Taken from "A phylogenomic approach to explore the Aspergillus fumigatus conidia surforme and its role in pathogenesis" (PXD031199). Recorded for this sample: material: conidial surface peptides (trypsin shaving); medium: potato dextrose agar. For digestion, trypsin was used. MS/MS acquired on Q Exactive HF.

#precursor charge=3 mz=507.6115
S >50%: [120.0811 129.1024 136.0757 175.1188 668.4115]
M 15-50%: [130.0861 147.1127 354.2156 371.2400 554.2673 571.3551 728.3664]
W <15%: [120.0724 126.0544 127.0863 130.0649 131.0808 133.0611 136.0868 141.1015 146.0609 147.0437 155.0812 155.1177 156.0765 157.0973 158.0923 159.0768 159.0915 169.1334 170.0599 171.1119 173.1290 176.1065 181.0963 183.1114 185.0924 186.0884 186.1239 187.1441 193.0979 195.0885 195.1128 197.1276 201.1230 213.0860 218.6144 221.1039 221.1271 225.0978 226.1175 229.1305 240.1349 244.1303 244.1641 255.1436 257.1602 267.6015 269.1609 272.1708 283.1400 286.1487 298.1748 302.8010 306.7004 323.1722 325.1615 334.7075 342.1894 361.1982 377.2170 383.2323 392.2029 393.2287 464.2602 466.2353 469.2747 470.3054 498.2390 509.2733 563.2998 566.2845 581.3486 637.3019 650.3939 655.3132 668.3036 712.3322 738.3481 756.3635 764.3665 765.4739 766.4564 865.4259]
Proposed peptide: ANRPDTTPPTVPVR (0.99)
Modified residues: none
Elemental formula: C65H109N21O21
Precursor error: +1.3 ppm
Matched intensity: 32%
Bond coverage: 10 of 13
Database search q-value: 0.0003
Neutral mass: 1519.813 Da
Peak annotations: a2+ (158.0923), y1+ (175.1188), b2+ (186.0884), y3++ (186.1239), y2-NH3+ (257.1602), internal-PTV (298.1748), b3-NH3+ (325.1615), y6++ (334.7075), b3+ (342.1894), y3-NH3+ (354.2156), y3+ (371.2400), y7++ (383.2323), y4+ (470.3054), b5+ (554.2673), y5+ (571.3551), b6-H2O+ (637.3019), y6-H2O+ (650.3939), b6+ (655.3132), y6+ (668.4115), a7+ (728.3664), b7-H2O+ (738.3481), b7+ (756.3635), y7+ (765.4739)